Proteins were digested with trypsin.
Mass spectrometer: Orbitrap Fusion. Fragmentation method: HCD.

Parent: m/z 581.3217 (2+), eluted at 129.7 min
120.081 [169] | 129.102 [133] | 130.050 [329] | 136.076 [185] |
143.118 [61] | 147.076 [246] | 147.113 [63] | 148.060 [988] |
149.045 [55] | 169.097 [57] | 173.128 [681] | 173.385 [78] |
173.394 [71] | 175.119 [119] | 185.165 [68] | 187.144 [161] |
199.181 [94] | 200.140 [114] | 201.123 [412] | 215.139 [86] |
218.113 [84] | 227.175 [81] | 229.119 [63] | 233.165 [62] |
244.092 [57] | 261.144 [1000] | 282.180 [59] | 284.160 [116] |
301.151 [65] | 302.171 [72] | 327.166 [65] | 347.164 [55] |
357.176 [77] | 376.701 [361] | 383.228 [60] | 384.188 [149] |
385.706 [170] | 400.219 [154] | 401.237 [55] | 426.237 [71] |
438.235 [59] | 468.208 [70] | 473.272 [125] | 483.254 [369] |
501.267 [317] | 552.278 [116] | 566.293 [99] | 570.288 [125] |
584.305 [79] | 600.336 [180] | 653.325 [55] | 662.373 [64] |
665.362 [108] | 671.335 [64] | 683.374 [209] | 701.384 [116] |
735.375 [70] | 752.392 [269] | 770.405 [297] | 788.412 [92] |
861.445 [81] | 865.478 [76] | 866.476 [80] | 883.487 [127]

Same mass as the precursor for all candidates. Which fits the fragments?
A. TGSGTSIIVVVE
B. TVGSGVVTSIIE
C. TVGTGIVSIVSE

Chosen: B (TVGSGVVTSIIE).

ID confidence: 99%
Peaks accounted for: y2+ = 261.144, y1+ = 148.060, a2+ = 173.128, b2+ = 201.123, b6-H2O+ = 483.254, y1-H2O+ = 130.050, b6+ = 501.267, b9-H2O+ = 770.405, b8-H2O+ = 683.374, b7+ = 600.336, b5-H2O+ = 384.188, b10-H2O+ = 883.487, a6+ = 473.272, b8+ = 701.384, internal-TSI-H2O = 284.160, internal-II-CO = 199.181, b9+ = 788.412, internal-II = 227.175, internal-TSI = 302.171, internal-VGSG = 301.151, b4-H2O+ = 327.166, internal-VTSI = 401.237